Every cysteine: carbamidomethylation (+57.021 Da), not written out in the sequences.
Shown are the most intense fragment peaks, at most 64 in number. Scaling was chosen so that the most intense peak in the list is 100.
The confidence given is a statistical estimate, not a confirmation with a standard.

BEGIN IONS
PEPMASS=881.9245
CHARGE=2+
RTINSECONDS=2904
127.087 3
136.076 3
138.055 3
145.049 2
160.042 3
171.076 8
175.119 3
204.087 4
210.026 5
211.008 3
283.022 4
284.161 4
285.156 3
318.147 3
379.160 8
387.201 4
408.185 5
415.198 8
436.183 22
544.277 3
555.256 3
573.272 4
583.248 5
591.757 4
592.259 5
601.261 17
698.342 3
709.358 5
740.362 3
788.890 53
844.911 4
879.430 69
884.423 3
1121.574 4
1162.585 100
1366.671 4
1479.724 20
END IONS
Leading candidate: EGPP(+15.99)GFP(+15.99)GLP(+15.99)GPP(+15.99)GPP(+15.99)GR
Confidence: 30%
Runners-up: none of these (prob. 70%)
Peak annotations: int(P(+15.99)G) (171.076) | y(1) (175.119) | int(P(+15.99)GL) (284.161) | int(P(+15.99)GF) (318.147) | b(4)-H2O (379.160) | int(PP(+15.99)GF) (415.198) | b(5)-H2O (436.183) | b(6)-H2O (583.248) | b(6) (601.261) | y(7) (709.358) | y(15)++ (740.362) | y(16)++ (788.890) | y(9) (879.430) | b(9) (884.423) | y(12) (1162.585) | y(14) (1366.671) | y(15) (1479.724)

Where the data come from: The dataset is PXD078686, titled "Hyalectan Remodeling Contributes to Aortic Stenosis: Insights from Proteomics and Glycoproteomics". Derived from Homo sapiens. The digestion used trypsin. Measured on Q Exactive HF (HCD).